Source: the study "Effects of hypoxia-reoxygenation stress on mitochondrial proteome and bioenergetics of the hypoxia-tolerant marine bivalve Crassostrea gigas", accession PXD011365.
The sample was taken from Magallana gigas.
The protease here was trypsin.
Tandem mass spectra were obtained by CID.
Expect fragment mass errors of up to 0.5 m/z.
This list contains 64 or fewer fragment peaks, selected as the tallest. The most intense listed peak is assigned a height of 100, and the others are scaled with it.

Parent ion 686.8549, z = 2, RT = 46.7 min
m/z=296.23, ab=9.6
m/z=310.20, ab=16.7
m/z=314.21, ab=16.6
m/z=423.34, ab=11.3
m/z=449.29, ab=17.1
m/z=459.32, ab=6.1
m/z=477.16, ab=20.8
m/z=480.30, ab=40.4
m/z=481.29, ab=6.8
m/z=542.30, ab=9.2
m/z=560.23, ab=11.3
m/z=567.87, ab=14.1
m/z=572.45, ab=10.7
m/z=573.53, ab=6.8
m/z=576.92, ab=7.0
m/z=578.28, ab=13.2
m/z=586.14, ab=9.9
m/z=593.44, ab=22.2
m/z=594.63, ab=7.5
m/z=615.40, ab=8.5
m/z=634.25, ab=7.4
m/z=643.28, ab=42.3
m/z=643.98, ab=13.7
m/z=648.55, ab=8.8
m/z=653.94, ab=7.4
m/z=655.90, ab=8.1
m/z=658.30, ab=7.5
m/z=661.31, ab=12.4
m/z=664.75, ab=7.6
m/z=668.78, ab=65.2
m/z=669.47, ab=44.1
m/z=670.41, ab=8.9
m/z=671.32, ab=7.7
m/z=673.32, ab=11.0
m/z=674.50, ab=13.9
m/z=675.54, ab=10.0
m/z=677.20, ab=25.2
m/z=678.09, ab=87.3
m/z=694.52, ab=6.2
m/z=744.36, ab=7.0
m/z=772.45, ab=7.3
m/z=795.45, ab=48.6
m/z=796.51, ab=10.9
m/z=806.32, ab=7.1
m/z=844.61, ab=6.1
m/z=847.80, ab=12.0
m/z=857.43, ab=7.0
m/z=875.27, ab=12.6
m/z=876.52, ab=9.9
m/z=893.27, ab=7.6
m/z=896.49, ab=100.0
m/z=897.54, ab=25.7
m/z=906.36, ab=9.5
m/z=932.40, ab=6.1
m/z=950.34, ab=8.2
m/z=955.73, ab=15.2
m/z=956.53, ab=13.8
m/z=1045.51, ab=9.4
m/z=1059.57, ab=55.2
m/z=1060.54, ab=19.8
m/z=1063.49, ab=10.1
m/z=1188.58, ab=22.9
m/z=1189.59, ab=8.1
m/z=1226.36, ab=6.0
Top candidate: SPEYTTTIGLYK
How sure: secure
Elemental formula: C63H97N13O21; Explained intensity: 59%; Bond coverage: 10 of 11; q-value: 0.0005; Residues whose order the peaks leave open: Y11-K12
Fragment matches:
m/z=296.23, ab=9.6, id=b3-H2O
m/z=310.20, ab=16.7, id=y2
m/z=314.21, ab=16.6, id=b3
m/z=423.34, ab=11.3, id=y3
m/z=449.29, ab=17.1, id=unknown
m/z=459.32, ab=6.1, id=b4-H2O
m/z=477.16, ab=20.8, id=b4
m/z=480.30, ab=40.4, id=y4
m/z=481.29, ab=6.8, id=y4 isotope
m/z=542.30, ab=9.2, id=unknown
m/z=560.23, ab=11.3, id=b5-H2O
m/z=567.87, ab=14.1, id=unknown
m/z=572.45, ab=10.7, id=unknown
m/z=573.53, ab=6.8, id=unknown
m/z=576.92, ab=7.0, id=unknown
m/z=578.28, ab=13.2, id=b5
m/z=586.14, ab=9.9, id=unknown
m/z=593.44, ab=22.2, id=y5
m/z=594.63, ab=7.5, id=y5 isotope
m/z=615.40, ab=8.5, id=unknown
m/z=634.25, ab=7.4, id=unknown
m/z=643.28, ab=42.3, id=y11 2+
m/z=643.98, ab=13.7, id=unknown
m/z=648.55, ab=8.8, id=unknown
m/z=653.94, ab=7.4, id=unknown
m/z=655.90, ab=8.1, id=unknown
m/z=658.30, ab=7.5, id=unknown
m/z=661.31, ab=12.4, id=b6-H2O
m/z=664.75, ab=7.6, id=unknown
m/z=668.78, ab=65.2, id=unknown
m/z=669.47, ab=44.1, id=unknown
m/z=670.41, ab=8.9, id=unknown
m/z=671.32, ab=7.7, id=unknown
m/z=673.32, ab=11.0, id=unknown
m/z=674.50, ab=13.9, id=unknown
m/z=675.54, ab=10.0, id=unknown
m/z=677.20, ab=25.2, id=unknown
m/z=678.09, ab=87.3, id=prec-H2O 2+
m/z=694.52, ab=6.2, id=y6
m/z=744.36, ab=7.0, id=unknown
m/z=772.45, ab=7.3, id=unknown
m/z=795.45, ab=48.6, id=y7
m/z=796.51, ab=10.9, id=y7 isotope
m/z=806.32, ab=7.1, id=unknown
m/z=844.61, ab=6.1, id=unknown
m/z=847.80, ab=12.0, id=unknown
m/z=857.43, ab=7.0, id=unknown
m/z=875.27, ab=12.6, id=unknown
m/z=876.52, ab=9.9, id=unknown
m/z=893.27, ab=7.6, id=unknown
m/z=896.49, ab=100.0, id=y8
m/z=897.54, ab=25.7, id=y8 isotope
m/z=906.36, ab=9.5, id=unknown
m/z=932.40, ab=6.1, id=b9-H2O
m/z=950.34, ab=8.2, id=b9
m/z=955.73, ab=15.2, id=unknown
m/z=956.53, ab=13.8, id=unknown
m/z=1045.51, ab=9.4, id=b10-H2O
m/z=1059.57, ab=55.2, id=y9
m/z=1060.54, ab=19.8, id=y9 isotope
m/z=1063.49, ab=10.1, id=b10
m/z=1188.58, ab=22.9, id=y10
m/z=1189.59, ab=8.1, id=y10 isotope
m/z=1226.36, ab=6.0, id=unknown